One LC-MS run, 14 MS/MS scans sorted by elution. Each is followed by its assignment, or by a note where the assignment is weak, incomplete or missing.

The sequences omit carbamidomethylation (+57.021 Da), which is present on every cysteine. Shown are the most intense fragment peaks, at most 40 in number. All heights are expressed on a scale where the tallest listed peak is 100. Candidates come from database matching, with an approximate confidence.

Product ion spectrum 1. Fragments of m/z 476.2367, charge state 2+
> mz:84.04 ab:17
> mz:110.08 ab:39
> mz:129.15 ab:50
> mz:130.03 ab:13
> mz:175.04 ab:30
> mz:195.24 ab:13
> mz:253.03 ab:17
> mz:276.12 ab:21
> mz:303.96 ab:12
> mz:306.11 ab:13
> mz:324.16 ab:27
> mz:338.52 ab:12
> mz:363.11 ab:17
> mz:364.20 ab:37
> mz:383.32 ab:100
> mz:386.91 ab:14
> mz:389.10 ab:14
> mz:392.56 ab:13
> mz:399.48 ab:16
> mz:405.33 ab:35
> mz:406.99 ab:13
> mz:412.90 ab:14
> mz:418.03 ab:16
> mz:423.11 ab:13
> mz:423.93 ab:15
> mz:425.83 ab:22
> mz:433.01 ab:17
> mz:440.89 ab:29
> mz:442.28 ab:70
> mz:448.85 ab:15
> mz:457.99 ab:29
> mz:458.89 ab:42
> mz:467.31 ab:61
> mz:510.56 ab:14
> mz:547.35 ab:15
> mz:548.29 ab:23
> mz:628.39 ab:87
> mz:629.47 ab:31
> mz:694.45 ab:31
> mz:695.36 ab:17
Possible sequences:
#1 ADHGEPIGR - 0.85
Mods: none
Explained intensity: 46%
Cleavages seen: 5 of 8
Order not shown by the fragments: G4-E5, P6-G8
Ion assignments: y7^2+ at 383.32 | y6 at 628.39 | y4 at 442.28 | prec-H2O^2+ at 467.31 | imm. H at 110.08 | y6 isotope at 629.47 | y1 at 175.04 | y8^2+ at 440.89 | b3 at 324.16 | b4-H2O at 363.11 | b3-H2O at 306.11

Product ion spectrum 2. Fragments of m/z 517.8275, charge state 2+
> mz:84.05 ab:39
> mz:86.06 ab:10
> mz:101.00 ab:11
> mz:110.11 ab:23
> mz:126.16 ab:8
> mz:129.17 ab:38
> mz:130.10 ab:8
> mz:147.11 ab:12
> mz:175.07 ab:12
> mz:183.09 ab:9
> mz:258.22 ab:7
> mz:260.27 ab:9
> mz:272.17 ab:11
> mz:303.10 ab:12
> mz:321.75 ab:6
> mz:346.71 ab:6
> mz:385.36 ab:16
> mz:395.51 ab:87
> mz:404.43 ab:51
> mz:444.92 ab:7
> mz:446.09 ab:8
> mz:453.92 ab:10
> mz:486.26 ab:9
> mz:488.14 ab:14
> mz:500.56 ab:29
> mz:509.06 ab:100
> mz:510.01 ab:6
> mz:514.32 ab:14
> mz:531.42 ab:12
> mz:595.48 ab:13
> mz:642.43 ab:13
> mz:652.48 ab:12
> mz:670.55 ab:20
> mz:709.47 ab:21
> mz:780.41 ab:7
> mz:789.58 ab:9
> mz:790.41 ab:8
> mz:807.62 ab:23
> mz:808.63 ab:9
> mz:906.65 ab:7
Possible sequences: none found

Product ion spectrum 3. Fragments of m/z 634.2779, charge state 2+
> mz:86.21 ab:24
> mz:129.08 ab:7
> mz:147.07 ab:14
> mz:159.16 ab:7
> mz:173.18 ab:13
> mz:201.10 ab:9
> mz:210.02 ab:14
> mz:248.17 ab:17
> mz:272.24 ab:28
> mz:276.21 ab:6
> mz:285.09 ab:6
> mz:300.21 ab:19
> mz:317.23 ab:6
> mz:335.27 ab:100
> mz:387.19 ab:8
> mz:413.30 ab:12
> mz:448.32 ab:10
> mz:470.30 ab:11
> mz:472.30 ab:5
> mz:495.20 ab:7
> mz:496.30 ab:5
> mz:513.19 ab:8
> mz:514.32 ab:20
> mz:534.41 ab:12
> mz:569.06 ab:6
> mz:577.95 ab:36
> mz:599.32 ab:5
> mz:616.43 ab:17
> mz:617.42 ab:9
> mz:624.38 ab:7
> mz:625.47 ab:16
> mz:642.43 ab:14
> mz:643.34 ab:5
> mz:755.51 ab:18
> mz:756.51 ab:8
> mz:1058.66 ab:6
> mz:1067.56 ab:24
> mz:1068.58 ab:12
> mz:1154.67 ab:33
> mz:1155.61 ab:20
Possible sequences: unassigned

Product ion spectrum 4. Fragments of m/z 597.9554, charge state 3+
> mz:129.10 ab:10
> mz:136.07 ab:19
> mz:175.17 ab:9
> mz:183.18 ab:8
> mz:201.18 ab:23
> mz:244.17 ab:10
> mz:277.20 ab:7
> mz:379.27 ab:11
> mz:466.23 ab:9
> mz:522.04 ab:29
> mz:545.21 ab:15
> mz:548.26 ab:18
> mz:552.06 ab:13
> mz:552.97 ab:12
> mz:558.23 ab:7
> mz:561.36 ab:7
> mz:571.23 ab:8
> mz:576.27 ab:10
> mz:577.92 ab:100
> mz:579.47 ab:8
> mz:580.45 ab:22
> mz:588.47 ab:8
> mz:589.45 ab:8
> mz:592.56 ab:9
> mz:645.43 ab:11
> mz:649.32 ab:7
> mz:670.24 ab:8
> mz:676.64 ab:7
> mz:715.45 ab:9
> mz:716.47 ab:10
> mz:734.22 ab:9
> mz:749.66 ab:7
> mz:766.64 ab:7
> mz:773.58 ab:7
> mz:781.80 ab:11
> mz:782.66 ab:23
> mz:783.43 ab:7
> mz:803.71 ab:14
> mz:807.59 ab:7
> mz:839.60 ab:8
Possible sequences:
#1 EVPQDQHLEAPADQSK - 0.80
Ion assignments: y14^2+ at 782.66 | a2 at 201.18 | y5 at 548.26 | y6 at 645.43 | y1-H2O at 129.10 | y7 at 716.47 | y13^2+ at 734.22 | y12^2+ at 670.24 | y14-H2O^2+ at 773.58 | b12-H2O^2+ at 649.32

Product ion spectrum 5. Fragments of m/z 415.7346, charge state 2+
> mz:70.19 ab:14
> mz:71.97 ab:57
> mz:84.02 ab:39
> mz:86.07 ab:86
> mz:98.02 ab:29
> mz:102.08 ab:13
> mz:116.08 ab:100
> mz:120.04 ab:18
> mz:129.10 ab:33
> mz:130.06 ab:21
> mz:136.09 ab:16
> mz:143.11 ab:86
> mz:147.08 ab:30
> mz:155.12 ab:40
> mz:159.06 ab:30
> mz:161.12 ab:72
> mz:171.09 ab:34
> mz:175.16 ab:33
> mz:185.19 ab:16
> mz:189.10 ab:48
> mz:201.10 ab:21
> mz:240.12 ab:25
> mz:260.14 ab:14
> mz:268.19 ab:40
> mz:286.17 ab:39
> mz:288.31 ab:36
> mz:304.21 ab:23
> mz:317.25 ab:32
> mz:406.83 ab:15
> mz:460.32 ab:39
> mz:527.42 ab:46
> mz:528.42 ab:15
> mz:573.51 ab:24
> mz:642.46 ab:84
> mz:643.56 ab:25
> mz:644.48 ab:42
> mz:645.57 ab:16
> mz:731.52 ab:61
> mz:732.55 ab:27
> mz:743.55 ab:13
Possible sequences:
#1 STDLPGLK - 0.90
Mods: none
Explained intensity: 43%
Cleavages seen: 6 of 7
Order not shown by the fragments: L4-P5
Ion assignments: imm. L/I at 86.07 | y6 at 642.46 | a2 at 161.12 | b2 at 189.10 | y5 at 527.42 | b3-H2O at 286.17 | b2-H2O at 171.09 | y1-H2O at 129.10 | y3 at 317.25 | y1 at 147.08 | y6 isotope at 643.56 | b3 at 304.21 | prec-H2O^2+ at 406.83 | y5 isotope at 528.42 | imm. P at 70.19 | y2 at 260.14 | y7 at 743.55

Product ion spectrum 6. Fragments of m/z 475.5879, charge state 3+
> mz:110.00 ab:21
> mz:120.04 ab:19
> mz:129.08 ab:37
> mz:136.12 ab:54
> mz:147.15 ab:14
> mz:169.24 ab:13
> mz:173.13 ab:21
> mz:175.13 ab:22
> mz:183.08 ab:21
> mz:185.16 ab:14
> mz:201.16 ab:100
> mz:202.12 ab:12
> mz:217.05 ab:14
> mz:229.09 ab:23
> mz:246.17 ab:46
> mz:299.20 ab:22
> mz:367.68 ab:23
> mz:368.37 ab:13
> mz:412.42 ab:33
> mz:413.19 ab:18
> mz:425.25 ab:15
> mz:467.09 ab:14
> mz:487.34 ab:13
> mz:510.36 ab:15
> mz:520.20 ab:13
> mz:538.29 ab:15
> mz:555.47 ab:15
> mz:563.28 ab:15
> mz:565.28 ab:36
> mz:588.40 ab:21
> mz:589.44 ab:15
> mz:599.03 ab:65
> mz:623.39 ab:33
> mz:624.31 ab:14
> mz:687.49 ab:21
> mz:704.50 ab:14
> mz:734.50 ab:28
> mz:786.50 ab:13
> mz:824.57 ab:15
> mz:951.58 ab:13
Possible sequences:
#1 DLSDGIHVVKDAR - 0.95
Mods: none
Explained intensity: 41%
Cleavages seen: 7 of 12
Order not shown by the fragments: D1-L2, D4-I6, V9-D11
Ion assignments: a2 at 201.16 | y11^2+ at 599.03 | y2 at 246.17 | y7^2+ at 412.42 | b2 at 229.09 | y1 at 175.13 | imm. H at 110.00 | y5 at 588.40 | y6 at 687.49 | y7 at 824.57 | y10^2+ at 555.47

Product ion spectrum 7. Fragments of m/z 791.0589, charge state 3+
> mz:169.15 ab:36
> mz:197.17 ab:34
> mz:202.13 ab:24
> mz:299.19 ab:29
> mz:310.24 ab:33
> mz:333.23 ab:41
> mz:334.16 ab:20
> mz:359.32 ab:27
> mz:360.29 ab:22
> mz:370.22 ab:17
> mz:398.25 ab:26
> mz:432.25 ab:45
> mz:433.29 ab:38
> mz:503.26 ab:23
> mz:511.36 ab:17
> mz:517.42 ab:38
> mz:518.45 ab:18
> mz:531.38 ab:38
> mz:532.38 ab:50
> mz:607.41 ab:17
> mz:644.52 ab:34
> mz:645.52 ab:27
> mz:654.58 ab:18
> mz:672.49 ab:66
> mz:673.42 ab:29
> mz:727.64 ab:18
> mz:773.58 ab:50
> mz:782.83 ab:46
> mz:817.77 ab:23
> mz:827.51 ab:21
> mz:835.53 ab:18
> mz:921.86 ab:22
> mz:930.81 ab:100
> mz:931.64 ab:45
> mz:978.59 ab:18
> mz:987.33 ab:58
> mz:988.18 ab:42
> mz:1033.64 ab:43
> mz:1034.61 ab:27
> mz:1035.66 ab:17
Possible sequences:
#1 SNPVLPEKTQGDAPTYPNQGEK at M+1 - 0.90
Mods: none
Explained intensity: 42%
Cleavages seen: 9 of 21
Order not shown by the fragments: S1-N2, P6-E7, K8-A13, P14-T15, P17-Q19, G20-K22
Ion assignments: y17^2+ at 930.81 | y6 at 672.49 | y18^2+ at 987.33 | y9 at 1033.64 | y3 at 333.23 | y9^2+ at 517.42 | y6 isotope at 673.42 | b3 at 299.19 | y9 isotope at 1034.61 | b4 at 398.25 | b2 at 202.13 | y15^2+ at 817.77 | y7 at 835.53 | b5 at 511.36 | a4 at 370.22

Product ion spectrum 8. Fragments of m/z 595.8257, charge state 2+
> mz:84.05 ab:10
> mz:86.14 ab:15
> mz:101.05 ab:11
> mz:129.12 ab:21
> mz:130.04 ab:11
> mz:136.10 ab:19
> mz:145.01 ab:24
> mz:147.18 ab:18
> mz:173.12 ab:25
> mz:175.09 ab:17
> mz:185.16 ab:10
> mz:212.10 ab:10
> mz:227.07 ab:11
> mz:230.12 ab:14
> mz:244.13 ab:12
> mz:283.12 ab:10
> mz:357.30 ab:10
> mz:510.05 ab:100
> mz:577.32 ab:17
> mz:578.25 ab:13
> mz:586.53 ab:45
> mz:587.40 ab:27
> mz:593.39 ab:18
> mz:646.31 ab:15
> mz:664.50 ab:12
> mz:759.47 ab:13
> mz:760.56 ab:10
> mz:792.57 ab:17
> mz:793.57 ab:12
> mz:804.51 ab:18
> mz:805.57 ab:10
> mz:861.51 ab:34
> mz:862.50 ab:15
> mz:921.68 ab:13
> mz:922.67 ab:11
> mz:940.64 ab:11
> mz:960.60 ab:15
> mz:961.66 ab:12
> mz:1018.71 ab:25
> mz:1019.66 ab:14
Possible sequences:
#1 ATPEQYQILK - 0.85
Mods: none
Explained intensity: 45%
Cleavages seen: 5 of 9
Order not shown by the fragments: A1-T2, Y6-L9
Ion assignments: y8^2+ at 510.05 | prec-H2O^2+ at 586.53 | y8 at 1018.71 | b2 at 173.12 | y1-H2O at 129.12 | imm. Y at 136.10 | y1 at 147.18 | y6 at 792.57 | imm. L/I at 86.14 | y8 isotope at 1019.66 | y7 at 921.68 | y5 at 664.50

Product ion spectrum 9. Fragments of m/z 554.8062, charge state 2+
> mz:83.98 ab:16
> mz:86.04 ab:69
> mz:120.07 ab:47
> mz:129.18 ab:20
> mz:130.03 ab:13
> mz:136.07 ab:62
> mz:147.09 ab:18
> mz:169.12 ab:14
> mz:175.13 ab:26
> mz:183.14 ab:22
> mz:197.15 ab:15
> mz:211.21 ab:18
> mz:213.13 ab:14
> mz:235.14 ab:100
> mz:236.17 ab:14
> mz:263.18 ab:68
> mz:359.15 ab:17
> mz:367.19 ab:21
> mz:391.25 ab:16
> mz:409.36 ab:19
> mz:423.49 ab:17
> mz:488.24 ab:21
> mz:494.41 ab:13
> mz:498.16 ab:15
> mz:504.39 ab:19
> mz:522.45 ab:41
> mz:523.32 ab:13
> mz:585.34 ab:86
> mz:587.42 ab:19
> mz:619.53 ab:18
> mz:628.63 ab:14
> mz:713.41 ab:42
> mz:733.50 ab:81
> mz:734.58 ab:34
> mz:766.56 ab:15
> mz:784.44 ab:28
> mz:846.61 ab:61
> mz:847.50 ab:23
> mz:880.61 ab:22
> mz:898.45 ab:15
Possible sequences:
#1 YVLPNFEVK - 0.80
Ion assignments: a2 at 235.14 | y6 at 733.50 | imm. L/I at 86.04 | b2 at 263.18 | y7 at 846.61 | imm. F at 120.07 | y4 at 522.45 | y7 isotope at 847.50 | y1-H2O at 129.18 | b5 at 587.42 | y4-H2O at 504.39 | y1 at 147.09 | y4 isotope at 523.32

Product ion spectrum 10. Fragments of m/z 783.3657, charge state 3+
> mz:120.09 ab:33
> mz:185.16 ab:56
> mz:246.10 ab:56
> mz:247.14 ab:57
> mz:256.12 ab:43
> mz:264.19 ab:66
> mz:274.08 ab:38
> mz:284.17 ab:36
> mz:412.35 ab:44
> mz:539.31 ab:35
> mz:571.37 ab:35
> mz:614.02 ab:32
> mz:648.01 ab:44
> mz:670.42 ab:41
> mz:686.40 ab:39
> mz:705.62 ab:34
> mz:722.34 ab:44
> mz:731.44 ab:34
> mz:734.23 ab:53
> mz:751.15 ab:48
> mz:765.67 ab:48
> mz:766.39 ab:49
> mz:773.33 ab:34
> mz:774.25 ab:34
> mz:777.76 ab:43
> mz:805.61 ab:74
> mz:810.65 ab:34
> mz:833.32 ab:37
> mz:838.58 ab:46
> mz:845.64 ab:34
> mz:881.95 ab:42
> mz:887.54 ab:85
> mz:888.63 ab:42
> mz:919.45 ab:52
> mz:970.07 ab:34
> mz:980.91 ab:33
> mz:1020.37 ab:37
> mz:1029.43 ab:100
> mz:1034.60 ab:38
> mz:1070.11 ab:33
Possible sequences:
#1 QYPWGVVQVENENHCDFVK - 0.50
Ion assignments: y17^2+ at 1029.43 | y15^2+ at 887.54 | y6 at 805.61 | a2 at 264.19 | y2 at 246.10 | y7 at 919.45 | prec-H2O^3+ at 777.76 | b6 at 731.44 | imm. F at 120.09 | y16^2+ at 980.91

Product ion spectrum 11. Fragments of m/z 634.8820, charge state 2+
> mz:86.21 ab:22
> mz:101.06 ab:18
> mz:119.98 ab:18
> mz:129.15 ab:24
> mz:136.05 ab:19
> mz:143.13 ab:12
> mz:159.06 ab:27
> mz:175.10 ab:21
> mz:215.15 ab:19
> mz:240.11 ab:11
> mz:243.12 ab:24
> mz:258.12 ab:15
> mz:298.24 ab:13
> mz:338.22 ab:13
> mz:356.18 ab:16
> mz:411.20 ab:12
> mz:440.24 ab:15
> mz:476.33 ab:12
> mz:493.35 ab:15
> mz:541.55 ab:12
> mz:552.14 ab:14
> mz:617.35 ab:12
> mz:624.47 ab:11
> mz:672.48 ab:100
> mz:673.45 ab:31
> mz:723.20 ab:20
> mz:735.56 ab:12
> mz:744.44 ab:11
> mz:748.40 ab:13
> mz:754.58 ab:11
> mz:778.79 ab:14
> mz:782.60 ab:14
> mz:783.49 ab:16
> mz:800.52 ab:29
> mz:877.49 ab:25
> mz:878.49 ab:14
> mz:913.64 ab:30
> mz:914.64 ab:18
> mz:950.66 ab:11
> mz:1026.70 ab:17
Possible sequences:
#1 ELLLQPVTISR - 0.95
Mods: none
Explained intensity: 54%
Cleavages seen: 6 of 10
Order not shown by the fragments: E1-L2, P6-V7, T8-S10
Ion assignments: y6 at 672.48 | y6 isotope at 673.45 | y8 at 913.64 | y7 at 800.52 | b8-NH3 at 877.49 | b2 at 243.12 | imm. L/I at 86.21 | y1 at 175.10 | a2 at 215.15 | y8 isotope at 914.64 | y9 at 1026.70 | b3 at 356.18 | y7-NH3 at 783.49 | b8-NH3 isotope at 878.49 | b3-H2O at 338.22 | y4 at 476.33

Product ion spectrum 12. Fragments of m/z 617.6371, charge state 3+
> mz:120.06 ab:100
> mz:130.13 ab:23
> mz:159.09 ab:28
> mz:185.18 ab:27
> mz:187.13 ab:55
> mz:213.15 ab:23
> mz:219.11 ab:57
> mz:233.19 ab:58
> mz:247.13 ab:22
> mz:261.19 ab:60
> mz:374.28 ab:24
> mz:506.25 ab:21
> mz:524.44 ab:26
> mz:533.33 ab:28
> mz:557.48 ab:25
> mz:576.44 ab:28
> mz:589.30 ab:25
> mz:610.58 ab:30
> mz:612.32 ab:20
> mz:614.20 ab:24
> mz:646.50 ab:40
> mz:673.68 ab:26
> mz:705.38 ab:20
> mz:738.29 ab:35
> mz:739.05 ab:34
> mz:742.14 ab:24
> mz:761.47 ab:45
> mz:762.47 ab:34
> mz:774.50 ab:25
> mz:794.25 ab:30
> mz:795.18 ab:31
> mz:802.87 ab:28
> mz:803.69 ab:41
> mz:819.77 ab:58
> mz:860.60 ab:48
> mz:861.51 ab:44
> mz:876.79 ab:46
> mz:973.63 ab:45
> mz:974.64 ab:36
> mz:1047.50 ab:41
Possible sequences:
#1 VFEEDALSWEDKLNR - 0.80
Ion assignments: imm. F at 120.06 | a2 at 219.11 | y14^2+ at 876.79 | y8 at 1047.50 | y12^2+ at 738.29 | imm. W at 159.09 | y13^2+ at 802.87 | y8^2+ at 524.44 | y11^2+ at 673.68 | y6 at 774.50 | b2 at 247.13

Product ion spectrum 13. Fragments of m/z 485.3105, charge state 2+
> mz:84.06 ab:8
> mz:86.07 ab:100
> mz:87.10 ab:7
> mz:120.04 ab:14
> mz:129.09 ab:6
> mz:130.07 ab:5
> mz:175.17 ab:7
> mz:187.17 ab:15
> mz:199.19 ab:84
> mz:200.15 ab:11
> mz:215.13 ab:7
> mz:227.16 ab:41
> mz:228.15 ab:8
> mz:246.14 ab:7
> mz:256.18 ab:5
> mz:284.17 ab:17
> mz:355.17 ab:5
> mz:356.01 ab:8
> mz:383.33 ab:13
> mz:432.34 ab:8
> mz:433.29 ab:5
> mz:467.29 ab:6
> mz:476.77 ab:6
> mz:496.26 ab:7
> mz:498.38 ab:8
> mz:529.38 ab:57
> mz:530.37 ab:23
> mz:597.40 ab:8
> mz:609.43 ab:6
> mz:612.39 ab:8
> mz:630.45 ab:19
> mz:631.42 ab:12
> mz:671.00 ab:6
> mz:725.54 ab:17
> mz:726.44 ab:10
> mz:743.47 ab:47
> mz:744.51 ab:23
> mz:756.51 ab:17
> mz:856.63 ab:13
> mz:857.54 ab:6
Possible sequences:
#1 LLLTPWVK - 0.98
Mods: none
Explained intensity: 53%
Cleavages seen: 6 of 7
Order not shown by the fragments: V7-K8
Ion assignments: a2 at 199.19 | y4 at 529.38 | y6 at 743.47 | b2 at 227.16 | y6 isotope at 744.51 | y4 isotope at 530.37 | y5 at 630.45 | y6-H2O at 725.54 | y7 at 856.63 | y5-H2O at 612.39 | y3 at 432.34 | y2 at 246.14 | y7 isotope at 857.54 | y1-H2O at 129.09

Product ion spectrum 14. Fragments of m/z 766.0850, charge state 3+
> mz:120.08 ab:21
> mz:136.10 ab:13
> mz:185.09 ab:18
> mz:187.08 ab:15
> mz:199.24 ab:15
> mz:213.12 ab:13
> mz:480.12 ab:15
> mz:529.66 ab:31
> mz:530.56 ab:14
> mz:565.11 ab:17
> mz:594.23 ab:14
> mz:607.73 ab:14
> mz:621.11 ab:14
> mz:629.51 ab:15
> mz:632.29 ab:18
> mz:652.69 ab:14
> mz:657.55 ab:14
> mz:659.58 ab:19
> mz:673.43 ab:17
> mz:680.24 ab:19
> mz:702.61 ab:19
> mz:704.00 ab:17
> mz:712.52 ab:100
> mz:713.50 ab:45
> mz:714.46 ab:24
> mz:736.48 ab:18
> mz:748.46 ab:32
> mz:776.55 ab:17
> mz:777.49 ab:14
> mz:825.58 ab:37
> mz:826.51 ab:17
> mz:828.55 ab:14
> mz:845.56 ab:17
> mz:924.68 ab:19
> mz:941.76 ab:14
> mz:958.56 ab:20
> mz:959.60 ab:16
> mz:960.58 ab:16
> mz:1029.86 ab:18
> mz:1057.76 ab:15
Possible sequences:
#1 VLAQCSSVLVADQVIPLTPER at M+1 - 0.90
Mods: only the fixed ones
Explained intensity: 42%
Cleavages seen: 8 of 20
Order not shown by the fragments: V1-L2, A3-V8, D12-Q13, P16-R21
Ion assignments: y6 at 712.52 | y6 isotope at 713.50 | y7 at 825.58 | b10^2+ at 529.66 | b9 at 958.56 | y8 at 924.68 | y7 isotope at 826.51 | b11^2+ at 565.11 | b8 at 845.56 | b10 at 1057.76 | b8-NH3 at 828.55 | b2 at 213.12

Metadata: The protease here was trypsin. Analysis was carried out on Orbitrap Eclipse. Expect fragment mass errors of up to 0.5 m/z.